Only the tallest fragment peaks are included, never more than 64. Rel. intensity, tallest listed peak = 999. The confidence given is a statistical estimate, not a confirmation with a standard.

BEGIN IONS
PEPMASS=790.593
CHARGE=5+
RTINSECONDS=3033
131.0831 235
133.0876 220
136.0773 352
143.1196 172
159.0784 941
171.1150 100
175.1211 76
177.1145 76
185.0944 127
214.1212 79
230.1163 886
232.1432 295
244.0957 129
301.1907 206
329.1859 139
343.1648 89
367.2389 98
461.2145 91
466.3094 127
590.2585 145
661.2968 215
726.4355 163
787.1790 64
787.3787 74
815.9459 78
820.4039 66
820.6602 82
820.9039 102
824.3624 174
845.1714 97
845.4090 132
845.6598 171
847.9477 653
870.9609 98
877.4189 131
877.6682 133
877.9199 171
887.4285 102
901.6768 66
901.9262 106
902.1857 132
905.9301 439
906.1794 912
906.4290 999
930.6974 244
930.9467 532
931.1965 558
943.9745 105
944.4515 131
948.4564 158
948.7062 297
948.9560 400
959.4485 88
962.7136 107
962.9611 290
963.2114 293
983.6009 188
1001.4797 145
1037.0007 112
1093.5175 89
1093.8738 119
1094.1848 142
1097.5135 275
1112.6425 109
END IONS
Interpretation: TGAVNEVTFRPGDKFEQADITTRPMSYLYAENDGR
Match confidence: 0.90
Elemental formula: C171H262N48O58S
Calculated mass: 3947.8748 Da
Intensity explained: 31%
Backbone bonds with an ion: 13 of 34
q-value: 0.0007
Precursor neutral mass: 3947.929 Da
Residues whose order the peaks leave open: T1-G2, N5-Q17, T21-L28, N32-D33
Peaks accounted for:
159.0784  b2
230.1163  b3
136.0773  immonium Y
232.1432  y2
131.0831  a2
661.2968  y6
301.1907  a4
824.3624  y7
1001.4797  y17++
590.2585  y5
329.1859  b4
1037.0007  y18++
943.9745  y16++
887.4285  y15++
461.2145  y4
343.1648  int VNE
175.1211  y1
787.3787  precursor-NH3^5 13C
787.1790  precursor-NH3^5

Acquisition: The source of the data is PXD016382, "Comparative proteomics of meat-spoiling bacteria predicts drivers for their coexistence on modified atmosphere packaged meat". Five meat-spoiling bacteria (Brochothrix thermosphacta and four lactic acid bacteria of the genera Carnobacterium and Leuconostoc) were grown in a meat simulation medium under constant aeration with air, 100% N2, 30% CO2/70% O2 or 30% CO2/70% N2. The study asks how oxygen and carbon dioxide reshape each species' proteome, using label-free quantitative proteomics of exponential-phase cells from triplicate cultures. The sample: material: bacterial cells; medium: meat simulation medium; time: exponential growth phase. Protein digestion was performed with trypsin. Fragmentation: HCD; instrument: Q Exactive HF-X.